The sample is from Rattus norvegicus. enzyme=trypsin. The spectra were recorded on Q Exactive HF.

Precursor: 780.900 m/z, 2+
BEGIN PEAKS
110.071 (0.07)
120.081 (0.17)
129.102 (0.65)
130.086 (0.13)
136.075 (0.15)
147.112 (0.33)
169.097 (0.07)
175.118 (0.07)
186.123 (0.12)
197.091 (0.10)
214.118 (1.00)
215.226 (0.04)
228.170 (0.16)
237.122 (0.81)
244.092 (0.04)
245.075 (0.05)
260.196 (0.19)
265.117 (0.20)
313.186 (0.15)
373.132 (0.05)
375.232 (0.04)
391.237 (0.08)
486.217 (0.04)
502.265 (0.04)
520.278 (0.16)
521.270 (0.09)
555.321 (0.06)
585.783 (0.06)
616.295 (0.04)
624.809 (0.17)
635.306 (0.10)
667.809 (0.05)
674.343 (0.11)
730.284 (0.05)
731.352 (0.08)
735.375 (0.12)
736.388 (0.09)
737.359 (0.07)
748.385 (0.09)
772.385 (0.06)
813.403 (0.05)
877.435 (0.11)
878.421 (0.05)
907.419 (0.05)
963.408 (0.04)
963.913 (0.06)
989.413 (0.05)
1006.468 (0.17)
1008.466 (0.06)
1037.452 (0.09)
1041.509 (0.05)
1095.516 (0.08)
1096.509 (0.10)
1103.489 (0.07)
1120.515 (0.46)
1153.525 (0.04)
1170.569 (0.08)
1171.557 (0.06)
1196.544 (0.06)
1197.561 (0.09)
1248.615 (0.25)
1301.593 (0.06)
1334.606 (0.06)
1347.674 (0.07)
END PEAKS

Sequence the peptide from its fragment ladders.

The 2+ precursor at m/z 780.900 corresponds to a neutral mass of 1559.785 Da.

y series | from C-terminus | start H2O + H+ (19.018):
y1 147.112: +128.094 = K
y2 260.196: +113.084 = L/I
y3 391.237: +131.041 = M
y4 520.278: +129.041 = E
y5 635.306: +115.028 = D
y6 748.385: +113.079 = L/I
y7 877.435: +129.050 = E
y8 1006.468: +129.033 = E
y9 1120.515: +114.047 = N
y10 1248.615: +128.100 = K
y11 1347.674: +99.059 = V
Taking the last y ion from MH+ leaves 213.12 = a gap that fits G + R, or N + V (order open)

b-ion series, N-terminus onward, starting at 1.007 (a proton):
b2 214.118: +213.111 = a gap that fits G + R, or N + V (order open)
b3 313.186: +99.068 = V
b5 555.321: +242.135 = a gap that fits E + L/I, or K + N (order open)
b7 813.403: +258.082 = perhaps E + E
b9 1041.509: +228.106 = a gap that fits D + L/I, or E + V, or M + P (order open)
b10 1170.569: +129.060 = E
b11 1301.593: +131.024 = M
End of the b ladder to MH+ - H2O: 241.19 = a gap that fits K + L/I (order open)

Reading, N- to C-terminus: <213.111>VKNEELDEMLK (unresolved stretches are given as masses). L = Leu or Ile.

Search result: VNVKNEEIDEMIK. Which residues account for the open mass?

The gap of 213.111 is VN, calculated 213.111.
Total: 1559.787 Da calculated, 1559.785 Da from the precursor.

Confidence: 99%
Peak labels:
y1-H2O 129.102
y1-NH3 130.086
y1 147.112
a2 186.123
b2-NH3 197.091
b2 214.118
internal VK 228.170
internal NE 244.092
internal DE 245.075
y2 260.196
b3 313.186
internal NEE 373.132
y3 391.237
internal NEEI 486.217
y4-H2O 502.265
y4 520.278
b9 2+ 521.270
b5 555.321
b10 2+ 585.783
y10-NH3 2+ 616.295
y10 2+ 624.809
y5 635.306
y11 2+ 674.343
y12 2+ 731.352
y6 748.385
parent-NH3 2+ 772.385
b7 813.403
y7 877.435
y8 1006.468
b9 1041.509
y9-NH3 1103.489
y9 1120.515
b10-NH3 1153.525
b10 1170.569
y10 1248.615
b11 1301.593
y11 1347.674